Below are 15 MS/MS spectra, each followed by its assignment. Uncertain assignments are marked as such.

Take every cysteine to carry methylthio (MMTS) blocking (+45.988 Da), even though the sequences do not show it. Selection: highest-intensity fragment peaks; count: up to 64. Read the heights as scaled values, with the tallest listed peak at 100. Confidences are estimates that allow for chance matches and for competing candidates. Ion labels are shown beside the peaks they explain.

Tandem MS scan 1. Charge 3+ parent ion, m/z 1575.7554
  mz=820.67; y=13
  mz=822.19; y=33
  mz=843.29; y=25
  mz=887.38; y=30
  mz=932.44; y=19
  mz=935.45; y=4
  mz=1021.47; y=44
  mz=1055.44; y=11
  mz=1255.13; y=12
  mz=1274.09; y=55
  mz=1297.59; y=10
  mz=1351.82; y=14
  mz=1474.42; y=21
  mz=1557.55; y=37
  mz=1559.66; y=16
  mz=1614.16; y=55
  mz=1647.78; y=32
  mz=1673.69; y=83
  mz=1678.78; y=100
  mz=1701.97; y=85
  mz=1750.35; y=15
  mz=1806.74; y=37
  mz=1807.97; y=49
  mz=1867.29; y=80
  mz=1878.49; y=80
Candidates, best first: none found
Precursor neutral mass: 4724.244 Da

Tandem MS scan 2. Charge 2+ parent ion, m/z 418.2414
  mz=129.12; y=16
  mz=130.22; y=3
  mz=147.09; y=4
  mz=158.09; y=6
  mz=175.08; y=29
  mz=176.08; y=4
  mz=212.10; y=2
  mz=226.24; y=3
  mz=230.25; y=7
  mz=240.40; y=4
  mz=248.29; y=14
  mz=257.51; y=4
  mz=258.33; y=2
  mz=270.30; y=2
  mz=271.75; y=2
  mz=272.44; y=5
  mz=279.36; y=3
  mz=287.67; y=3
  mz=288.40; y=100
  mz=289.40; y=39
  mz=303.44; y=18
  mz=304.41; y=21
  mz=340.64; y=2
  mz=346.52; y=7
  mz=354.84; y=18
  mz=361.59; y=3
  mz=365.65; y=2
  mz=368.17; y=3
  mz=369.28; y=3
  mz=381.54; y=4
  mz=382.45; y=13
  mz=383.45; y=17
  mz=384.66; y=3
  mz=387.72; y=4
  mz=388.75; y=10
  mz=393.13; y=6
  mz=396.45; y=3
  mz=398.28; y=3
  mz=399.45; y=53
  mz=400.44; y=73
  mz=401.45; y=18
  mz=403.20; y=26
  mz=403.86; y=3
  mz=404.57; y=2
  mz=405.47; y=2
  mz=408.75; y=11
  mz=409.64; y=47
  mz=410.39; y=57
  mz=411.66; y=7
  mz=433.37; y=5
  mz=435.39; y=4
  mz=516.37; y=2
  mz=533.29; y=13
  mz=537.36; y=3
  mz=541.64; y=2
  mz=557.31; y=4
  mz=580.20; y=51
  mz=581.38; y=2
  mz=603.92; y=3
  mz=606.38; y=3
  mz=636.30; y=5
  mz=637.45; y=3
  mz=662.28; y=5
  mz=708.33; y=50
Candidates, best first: no reliable match
Precursor neutral mass: 834.468 Da

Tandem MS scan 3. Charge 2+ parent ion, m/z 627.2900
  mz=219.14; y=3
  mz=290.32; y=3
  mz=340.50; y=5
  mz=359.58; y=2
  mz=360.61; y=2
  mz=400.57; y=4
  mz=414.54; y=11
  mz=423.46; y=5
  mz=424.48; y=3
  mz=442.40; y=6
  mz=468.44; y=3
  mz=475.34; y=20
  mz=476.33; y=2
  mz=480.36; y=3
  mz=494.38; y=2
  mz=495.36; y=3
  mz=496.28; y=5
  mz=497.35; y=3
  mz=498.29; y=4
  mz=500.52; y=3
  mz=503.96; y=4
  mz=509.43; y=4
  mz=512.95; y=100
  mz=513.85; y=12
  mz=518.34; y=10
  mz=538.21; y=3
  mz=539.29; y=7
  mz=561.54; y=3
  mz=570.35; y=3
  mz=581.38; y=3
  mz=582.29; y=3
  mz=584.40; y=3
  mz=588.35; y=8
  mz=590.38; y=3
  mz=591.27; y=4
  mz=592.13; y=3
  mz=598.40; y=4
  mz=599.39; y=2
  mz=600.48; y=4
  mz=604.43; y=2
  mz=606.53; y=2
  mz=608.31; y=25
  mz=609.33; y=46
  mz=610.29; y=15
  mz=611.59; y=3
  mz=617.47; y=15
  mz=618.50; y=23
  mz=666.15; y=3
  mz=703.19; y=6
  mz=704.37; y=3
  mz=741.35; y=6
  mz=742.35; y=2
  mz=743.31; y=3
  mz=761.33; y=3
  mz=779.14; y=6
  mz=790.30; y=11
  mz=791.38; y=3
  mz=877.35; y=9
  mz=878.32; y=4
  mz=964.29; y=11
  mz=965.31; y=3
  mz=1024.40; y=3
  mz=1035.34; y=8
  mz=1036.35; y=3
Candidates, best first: unknown
Precursor neutral mass: 1252.565 Da

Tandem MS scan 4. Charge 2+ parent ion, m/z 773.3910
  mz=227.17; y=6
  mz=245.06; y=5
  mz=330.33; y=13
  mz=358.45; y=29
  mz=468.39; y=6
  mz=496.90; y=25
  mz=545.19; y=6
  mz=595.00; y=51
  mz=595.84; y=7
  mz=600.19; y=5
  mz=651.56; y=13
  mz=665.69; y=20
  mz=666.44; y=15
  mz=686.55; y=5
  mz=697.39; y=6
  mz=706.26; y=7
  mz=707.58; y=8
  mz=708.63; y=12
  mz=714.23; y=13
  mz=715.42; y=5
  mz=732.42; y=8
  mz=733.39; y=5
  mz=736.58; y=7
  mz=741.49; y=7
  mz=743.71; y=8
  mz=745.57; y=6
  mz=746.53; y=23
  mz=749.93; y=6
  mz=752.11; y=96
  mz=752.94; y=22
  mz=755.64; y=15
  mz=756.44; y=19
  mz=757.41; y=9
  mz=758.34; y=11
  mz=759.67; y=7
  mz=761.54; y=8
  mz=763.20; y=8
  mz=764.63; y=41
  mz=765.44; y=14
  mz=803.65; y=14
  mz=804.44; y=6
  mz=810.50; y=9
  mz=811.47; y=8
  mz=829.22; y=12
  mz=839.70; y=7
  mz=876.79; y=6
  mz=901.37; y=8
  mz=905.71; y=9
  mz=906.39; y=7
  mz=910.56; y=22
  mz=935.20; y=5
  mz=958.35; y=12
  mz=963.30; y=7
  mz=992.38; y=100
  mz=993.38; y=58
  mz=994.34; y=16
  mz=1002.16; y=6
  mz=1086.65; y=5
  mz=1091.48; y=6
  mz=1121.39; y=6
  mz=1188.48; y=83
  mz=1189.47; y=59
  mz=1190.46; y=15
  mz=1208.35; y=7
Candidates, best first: none found
Precursor neutral mass: 1544.767 Da

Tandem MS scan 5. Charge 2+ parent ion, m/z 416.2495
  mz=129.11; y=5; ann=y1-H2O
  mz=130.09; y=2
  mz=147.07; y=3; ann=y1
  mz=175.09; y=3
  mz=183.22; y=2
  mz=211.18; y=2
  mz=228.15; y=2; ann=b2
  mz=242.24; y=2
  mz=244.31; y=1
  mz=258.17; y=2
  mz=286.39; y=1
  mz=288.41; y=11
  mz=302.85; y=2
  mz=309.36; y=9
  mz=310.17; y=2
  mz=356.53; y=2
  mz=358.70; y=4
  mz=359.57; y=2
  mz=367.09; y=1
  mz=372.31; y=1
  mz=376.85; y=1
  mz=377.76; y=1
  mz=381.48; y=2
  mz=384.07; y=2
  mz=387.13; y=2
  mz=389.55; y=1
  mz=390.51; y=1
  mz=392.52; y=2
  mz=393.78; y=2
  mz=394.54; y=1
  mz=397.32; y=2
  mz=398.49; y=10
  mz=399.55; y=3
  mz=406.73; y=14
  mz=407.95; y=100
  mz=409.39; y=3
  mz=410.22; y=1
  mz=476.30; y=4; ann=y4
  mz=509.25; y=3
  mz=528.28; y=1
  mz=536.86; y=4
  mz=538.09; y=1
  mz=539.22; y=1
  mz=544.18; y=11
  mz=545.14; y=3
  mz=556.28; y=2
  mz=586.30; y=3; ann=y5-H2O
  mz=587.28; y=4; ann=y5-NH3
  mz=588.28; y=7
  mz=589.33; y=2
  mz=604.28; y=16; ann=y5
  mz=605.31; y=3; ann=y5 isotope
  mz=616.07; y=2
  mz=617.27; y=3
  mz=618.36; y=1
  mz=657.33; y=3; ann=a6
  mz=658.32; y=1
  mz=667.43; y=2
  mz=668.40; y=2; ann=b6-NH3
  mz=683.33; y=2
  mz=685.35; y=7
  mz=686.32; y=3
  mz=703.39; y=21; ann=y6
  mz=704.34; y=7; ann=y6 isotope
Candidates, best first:
1. KVQSLEK, 90%
Molecular formula: C36H66N10O12 | Calculated monoisotopic mass: 830.4862 Da | Protein's organism: Bemisia tabaci | Precursor neutral mass: 830.484 Da | Order taken from the database: S4-E6

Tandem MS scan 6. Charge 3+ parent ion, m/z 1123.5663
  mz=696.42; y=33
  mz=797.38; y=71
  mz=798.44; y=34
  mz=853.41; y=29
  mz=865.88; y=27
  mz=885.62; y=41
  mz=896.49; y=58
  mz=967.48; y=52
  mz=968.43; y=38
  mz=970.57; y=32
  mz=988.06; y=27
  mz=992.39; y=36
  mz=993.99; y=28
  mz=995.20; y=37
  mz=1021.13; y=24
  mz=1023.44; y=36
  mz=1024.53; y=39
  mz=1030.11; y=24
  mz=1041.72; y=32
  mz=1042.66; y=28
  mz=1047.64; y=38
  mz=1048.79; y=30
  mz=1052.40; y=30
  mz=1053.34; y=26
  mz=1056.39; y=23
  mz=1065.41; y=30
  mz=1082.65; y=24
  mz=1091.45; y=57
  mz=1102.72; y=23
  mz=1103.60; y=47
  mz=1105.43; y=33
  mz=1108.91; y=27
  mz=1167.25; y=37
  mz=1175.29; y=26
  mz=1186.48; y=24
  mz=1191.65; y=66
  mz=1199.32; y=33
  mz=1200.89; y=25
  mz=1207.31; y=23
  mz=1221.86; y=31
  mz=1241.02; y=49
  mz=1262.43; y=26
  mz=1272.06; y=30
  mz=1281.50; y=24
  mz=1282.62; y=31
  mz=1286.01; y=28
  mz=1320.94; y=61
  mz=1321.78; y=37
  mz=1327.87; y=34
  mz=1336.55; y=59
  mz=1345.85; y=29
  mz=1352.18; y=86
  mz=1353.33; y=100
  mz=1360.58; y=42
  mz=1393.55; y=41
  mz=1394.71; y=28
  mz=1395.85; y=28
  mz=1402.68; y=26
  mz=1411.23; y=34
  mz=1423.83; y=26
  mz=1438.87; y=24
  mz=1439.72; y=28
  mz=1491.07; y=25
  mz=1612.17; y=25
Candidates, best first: unassigned
Precursor neutral mass: 3367.677 Da

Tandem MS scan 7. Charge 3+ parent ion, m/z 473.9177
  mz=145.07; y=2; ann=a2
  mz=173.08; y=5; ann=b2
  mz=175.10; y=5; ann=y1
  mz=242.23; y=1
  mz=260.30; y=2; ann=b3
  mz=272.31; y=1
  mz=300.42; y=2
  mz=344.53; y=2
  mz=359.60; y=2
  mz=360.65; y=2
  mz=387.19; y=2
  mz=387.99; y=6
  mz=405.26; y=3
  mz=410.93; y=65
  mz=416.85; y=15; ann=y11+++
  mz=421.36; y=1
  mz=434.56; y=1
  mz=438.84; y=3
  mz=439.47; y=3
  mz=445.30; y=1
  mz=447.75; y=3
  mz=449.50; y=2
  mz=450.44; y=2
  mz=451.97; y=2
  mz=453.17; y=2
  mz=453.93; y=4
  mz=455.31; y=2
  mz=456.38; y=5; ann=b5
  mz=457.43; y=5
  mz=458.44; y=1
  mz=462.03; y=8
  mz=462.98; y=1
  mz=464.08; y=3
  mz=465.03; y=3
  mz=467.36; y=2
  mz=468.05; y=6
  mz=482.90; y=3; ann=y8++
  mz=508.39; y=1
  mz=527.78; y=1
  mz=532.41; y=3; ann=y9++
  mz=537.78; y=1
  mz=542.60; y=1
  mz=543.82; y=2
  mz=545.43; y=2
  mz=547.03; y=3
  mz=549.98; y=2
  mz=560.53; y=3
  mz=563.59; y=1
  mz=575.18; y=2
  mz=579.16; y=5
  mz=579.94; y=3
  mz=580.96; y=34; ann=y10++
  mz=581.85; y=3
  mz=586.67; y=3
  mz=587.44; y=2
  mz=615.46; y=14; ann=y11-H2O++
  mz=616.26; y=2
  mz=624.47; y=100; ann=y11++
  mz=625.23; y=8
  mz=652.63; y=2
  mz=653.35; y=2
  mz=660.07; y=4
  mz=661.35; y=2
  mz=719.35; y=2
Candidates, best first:
1. TASPVGFVTFHTR, 95%
Molecular formula: C65H98N18O18 | Calculated monoisotopic mass: 1418.7306 Da | Protein's organism: Bemisia tabaci | Precursor neutral mass: 1418.731 Da | Order taken from the database: T1-A2, G6-T12

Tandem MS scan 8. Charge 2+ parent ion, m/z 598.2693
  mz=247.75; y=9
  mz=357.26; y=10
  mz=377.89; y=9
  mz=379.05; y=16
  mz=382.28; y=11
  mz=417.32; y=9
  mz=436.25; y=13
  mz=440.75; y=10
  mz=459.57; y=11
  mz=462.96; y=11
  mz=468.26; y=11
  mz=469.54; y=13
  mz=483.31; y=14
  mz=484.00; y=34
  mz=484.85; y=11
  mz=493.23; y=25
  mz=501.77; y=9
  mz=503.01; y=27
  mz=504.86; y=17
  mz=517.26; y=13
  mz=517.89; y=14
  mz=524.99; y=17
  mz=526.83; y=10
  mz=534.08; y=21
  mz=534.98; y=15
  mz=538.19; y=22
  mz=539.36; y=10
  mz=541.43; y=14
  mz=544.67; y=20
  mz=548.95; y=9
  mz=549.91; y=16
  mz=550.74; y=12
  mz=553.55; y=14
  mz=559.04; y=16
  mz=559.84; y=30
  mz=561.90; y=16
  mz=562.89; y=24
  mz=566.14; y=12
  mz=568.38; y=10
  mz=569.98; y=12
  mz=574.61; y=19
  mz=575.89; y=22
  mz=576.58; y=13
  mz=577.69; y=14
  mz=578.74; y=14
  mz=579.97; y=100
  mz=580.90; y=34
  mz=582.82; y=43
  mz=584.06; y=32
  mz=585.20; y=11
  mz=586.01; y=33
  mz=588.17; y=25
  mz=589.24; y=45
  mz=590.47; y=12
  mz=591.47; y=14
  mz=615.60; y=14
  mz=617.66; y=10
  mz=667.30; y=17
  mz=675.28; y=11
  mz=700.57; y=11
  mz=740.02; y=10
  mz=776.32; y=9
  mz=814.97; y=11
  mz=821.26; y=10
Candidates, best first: no reliable match
Precursor neutral mass: 1194.524 Da

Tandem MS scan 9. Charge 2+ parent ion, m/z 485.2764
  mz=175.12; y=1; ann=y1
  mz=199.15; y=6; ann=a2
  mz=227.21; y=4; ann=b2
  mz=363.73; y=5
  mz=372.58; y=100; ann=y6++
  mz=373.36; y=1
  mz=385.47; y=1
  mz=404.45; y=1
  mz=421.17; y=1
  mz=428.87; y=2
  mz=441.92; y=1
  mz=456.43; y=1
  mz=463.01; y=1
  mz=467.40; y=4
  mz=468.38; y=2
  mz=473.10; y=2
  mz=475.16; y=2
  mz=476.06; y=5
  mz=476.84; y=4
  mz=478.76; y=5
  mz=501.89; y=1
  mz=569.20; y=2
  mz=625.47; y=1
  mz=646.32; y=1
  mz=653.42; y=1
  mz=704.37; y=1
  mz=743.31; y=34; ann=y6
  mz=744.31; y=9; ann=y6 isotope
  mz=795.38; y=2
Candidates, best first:
1. IIPNKNDR, 85%
Molecular formula: C41H72N14O13 | Calculated monoisotopic mass: 968.5403 Da | Precursor neutral mass: 968.538 Da | Order taken from the database: P3-D7

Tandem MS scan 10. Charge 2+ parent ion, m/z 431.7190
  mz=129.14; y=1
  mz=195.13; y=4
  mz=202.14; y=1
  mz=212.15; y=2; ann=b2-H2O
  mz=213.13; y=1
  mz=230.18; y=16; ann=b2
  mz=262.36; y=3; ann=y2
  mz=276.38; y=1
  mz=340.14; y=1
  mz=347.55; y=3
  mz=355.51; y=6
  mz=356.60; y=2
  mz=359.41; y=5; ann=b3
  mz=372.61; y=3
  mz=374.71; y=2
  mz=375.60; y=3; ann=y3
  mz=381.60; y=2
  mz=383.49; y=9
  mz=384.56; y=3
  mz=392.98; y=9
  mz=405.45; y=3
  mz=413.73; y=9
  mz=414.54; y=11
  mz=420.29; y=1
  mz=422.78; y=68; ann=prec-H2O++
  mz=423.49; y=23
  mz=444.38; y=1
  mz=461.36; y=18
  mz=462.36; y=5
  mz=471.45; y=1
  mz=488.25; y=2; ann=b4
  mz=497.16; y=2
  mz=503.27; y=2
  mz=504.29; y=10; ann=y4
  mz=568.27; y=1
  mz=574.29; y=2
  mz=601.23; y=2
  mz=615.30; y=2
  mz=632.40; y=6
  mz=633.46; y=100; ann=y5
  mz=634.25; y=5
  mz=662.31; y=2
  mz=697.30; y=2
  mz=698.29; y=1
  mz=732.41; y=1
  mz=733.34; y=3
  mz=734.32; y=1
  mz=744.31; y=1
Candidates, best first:
1. TQEEISR, 80%
Precursor neutral mass: 861.423 Da

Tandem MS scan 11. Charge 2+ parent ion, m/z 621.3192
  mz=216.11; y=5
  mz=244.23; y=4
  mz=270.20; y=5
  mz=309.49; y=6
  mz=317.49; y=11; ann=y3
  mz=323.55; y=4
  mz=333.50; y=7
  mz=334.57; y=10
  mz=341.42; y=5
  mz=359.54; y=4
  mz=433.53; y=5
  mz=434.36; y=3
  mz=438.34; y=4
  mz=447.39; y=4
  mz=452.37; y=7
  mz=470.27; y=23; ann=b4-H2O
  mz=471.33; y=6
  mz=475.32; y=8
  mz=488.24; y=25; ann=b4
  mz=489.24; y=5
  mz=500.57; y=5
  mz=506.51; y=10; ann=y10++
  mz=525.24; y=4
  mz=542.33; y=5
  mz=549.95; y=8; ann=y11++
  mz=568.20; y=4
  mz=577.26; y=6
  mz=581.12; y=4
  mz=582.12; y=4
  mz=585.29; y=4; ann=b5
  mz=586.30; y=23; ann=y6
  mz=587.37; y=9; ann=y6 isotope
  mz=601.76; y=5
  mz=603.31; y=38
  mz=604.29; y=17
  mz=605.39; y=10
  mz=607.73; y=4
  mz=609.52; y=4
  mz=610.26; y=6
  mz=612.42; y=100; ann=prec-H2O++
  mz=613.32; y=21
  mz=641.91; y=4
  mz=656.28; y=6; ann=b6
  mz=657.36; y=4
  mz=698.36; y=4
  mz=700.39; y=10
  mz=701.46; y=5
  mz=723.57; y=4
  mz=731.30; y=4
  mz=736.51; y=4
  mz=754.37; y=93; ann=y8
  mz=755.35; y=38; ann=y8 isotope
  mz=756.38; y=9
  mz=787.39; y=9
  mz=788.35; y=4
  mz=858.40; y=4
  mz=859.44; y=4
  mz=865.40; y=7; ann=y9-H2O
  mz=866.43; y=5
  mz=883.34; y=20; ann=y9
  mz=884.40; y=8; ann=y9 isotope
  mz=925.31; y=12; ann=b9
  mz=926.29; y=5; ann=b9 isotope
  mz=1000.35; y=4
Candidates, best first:
1. (ac)-TSKEPAPGDGIK, 95%
Molecular formula: C53H88N14O20 | Calculated monoisotopic mass: 1240.6299 Da | Protein's organism: Bemisia tabaci | Precursor neutral mass: 1240.624 Da | Order taken from the database: P7-D9, G10-K12

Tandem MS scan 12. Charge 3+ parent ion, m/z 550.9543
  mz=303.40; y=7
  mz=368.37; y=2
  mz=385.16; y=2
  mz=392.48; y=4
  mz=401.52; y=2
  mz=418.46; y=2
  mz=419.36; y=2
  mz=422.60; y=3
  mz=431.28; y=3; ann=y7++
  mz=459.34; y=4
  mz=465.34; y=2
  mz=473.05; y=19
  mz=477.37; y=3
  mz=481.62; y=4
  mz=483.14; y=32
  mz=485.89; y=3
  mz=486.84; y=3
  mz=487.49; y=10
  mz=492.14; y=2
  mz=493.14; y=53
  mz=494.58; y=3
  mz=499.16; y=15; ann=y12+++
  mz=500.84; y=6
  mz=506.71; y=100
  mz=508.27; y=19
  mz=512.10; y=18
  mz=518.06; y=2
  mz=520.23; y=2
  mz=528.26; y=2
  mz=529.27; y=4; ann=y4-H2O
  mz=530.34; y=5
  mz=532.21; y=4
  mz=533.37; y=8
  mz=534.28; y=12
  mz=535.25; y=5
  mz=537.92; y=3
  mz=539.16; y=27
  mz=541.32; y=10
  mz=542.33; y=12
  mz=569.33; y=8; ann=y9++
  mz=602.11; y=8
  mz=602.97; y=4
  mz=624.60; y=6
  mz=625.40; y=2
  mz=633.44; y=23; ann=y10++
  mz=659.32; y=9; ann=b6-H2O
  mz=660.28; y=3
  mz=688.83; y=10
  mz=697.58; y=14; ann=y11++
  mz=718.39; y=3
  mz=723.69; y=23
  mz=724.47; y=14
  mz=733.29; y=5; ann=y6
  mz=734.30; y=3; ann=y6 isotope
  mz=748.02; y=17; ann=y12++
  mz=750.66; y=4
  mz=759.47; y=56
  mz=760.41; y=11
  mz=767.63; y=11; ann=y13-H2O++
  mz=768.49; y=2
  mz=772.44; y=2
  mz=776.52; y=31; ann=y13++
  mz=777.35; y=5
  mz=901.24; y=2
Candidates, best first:
1. VGTQQYLQSVEDRK, 99%
Molecular formula: C70H115N21O25 | Calculated monoisotopic mass: 1649.8373 Da | Protein's organism: Bemisia tabaci | Precursor neutral mass: 1649.841 Da | Order taken from the database: Y6-L7, S9-K14

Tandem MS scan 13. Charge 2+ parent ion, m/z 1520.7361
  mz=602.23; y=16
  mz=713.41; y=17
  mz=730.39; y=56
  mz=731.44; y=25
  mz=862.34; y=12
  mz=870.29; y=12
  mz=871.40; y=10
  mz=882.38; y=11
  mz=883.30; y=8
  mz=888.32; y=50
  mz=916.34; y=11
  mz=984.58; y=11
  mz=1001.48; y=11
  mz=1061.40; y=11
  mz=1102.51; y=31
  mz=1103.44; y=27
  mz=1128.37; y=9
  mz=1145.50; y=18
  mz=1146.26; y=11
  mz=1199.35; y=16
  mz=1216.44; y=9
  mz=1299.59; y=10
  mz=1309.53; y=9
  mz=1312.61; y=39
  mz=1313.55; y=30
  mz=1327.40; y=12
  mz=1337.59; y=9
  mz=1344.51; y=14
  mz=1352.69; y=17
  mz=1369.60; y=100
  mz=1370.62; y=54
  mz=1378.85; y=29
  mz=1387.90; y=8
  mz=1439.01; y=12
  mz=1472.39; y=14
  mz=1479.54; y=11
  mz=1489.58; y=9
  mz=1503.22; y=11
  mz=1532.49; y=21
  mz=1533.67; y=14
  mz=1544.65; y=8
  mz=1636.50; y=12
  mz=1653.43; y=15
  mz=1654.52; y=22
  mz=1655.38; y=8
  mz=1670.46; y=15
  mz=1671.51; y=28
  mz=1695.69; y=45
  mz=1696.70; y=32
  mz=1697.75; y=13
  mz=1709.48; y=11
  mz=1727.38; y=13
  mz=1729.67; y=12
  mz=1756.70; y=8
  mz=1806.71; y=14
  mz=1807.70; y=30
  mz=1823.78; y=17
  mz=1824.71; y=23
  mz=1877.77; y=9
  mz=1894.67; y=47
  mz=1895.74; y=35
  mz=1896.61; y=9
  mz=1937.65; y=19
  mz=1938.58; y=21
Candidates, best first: unknown
Precursor neutral mass: 3039.458 Da

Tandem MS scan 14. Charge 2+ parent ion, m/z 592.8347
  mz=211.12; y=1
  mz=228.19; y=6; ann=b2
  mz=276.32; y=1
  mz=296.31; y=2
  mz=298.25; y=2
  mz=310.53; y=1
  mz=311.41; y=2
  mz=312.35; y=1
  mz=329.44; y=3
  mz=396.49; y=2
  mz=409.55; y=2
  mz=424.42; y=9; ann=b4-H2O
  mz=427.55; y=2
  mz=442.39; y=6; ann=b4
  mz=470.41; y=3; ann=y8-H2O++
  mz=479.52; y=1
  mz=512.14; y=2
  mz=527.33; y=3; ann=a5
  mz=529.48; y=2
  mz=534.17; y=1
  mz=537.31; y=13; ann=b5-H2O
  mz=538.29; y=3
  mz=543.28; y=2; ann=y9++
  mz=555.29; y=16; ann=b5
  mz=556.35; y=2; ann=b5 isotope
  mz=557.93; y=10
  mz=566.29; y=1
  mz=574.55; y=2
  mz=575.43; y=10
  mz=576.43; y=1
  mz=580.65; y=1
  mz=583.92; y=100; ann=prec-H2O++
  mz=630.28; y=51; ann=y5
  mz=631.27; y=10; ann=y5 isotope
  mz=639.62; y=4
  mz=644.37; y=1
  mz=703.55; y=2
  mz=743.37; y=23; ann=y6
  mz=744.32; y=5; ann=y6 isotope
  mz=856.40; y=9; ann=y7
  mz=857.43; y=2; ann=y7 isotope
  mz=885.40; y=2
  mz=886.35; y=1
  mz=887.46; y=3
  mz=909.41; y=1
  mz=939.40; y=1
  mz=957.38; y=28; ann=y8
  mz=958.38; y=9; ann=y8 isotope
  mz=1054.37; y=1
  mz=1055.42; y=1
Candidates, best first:
1. VQTIIPQETR, 98%
Molecular formula: C51H89N15O17 | Calculated monoisotopic mass: 1183.6561 Da | Protein's organism: Bemisia tabaci | Precursor neutral mass: 1183.655 Da | Order taken from the database: P6-R10

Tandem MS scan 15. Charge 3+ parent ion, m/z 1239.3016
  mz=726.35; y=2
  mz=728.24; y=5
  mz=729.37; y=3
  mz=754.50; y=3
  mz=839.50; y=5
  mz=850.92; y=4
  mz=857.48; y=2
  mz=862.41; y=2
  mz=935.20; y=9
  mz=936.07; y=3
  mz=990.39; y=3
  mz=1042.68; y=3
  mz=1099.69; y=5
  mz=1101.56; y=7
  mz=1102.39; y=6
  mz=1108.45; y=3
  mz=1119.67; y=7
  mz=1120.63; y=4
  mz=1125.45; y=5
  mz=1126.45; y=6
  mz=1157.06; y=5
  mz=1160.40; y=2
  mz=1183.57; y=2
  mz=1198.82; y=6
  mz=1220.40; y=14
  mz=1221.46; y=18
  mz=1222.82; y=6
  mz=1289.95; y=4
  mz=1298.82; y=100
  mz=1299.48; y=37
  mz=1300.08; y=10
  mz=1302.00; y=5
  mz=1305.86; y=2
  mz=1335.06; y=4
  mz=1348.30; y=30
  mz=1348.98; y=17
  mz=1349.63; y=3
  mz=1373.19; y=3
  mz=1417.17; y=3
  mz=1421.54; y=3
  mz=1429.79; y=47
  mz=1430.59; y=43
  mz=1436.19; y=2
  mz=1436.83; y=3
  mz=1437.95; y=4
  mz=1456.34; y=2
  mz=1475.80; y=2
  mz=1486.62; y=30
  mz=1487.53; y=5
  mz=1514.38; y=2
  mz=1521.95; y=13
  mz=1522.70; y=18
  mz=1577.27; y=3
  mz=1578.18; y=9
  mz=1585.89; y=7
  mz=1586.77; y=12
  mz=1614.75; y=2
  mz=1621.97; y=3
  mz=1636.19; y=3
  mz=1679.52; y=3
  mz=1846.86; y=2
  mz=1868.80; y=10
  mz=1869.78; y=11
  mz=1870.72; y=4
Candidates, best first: none found
Precursor neutral mass: 3714.883 Da

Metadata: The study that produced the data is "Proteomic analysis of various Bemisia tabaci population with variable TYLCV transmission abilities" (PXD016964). This sample is of Bemisia tabaci origin. The sample: material: whole adult insects; medium: cotton seedlings. Digestion protease: trypsin. Measurements were performed with LTQ Orbitrap Velos as the instrument. Low-resolution MS/MS; allow 0.5 m/z on fragment masses.